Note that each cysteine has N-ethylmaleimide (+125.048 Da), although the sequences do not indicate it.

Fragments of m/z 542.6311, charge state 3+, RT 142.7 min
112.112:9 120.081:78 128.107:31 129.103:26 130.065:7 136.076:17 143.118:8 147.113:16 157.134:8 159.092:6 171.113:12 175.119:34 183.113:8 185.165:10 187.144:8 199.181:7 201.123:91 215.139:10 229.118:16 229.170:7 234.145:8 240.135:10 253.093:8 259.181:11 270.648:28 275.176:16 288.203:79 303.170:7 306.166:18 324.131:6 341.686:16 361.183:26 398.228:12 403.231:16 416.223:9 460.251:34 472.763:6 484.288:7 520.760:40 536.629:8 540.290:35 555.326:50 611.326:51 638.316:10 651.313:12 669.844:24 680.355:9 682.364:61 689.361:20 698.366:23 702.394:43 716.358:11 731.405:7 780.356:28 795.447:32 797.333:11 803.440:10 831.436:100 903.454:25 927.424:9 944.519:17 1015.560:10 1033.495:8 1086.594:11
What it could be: {"RLLGDFELAAHDLR": "very strong, 99%"}
Formula: C72H116N22O21
Theoretical neutral mass: 1624.8685 Da
Mass error: +1.8 ppm
Matched intensity: 64%
Cleavages seen: 9 of 13
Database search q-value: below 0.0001
Protein match: Hsc70-interacting protein 2 (HIP-R, Q86DS1)
Protein positions: 205-218
Organism: Drosophila melanogaster
Residues whose order the peaks leave open: R1-D5
Peak identities: 120.081 = immonium F | 143.118 = internal-LG-CO | 171.113 = internal-LG | 175.119 = y(1) | 201.123 = internal-DL-CO | 229.118 = internal-DL | 253.093 = internal-HD | 270.648 = y(4)²⁺ | 288.203 = y(2) | 306.166 = y(5)²⁺ | 324.131 = internal-AHD | 341.686 = y(6)²⁺ | 398.228 = y(7)²⁺ | 403.231 = y(3) | 416.223 = b(7)²⁺ | 472.763 = b(8)²⁺ | 536.629 = prec-H2O³⁺ | 540.290 = y(4) | 555.326 = b(5) | 611.326 = y(5) | 669.844 = b(12)²⁺ | 682.364 = y(6) | 702.394 = b(6) | 795.447 = y(7) | 803.440 = a(7) | 831.436 = b(7) | 944.519 = b(8) | 1015.560 = b(9) | 1086.594 = b(10)

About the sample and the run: Derived from Drosophila melanogaster. Experimental condition: strain: S2R+; material: cells; genotype: control knockdown (lacZ dsRNA). The proteins were cleaved with trypsin. These are HCD spectra acquired on Q Exactive Plus.